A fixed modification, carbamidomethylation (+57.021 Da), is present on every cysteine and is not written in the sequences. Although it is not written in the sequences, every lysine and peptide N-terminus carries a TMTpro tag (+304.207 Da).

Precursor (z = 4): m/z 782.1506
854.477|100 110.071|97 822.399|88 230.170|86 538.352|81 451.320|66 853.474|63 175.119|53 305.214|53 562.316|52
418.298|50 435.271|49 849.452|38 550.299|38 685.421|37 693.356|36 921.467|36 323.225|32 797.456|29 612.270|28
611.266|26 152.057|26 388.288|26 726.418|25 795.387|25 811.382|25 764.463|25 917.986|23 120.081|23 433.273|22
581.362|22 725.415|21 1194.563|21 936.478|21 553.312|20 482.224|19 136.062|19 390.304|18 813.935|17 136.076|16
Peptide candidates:
- QEMEVQNQHAKEESLADDLFR [0.99]
Modifications: only the fixed ones | Share of listed intensity explained: 43% | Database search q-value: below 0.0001 | From protein: Nibrin (NBN, O60934) | Position in protein: 725-745 | Precursor neutral mass: 3124.573 Da | Order not fixed by the main ion series: Q6-Q8, H9-A10, L15-D17, L19-F20
Peak labels: 110.071 Imm-H, 822.399 b4, 175.119 y1, 305.214 whole tag, 562.316 b2, 435.271 y3, 849.452 y7, 550.299 y4, 693.356 b3, 921.467 b5, 917.986 y13^2, 120.081 Imm-F, 433.273 b1, 1194.563 y10, 936.478 y8, 813.935 y11^2

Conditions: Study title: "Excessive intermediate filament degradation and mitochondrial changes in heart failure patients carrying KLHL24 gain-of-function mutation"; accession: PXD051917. Sample species: Homo sapiens. Proteolysis was carried out with trypsin. Tandem mass spectra were obtained on Orbitrap Exploris 480 by means of HCD fragmentation.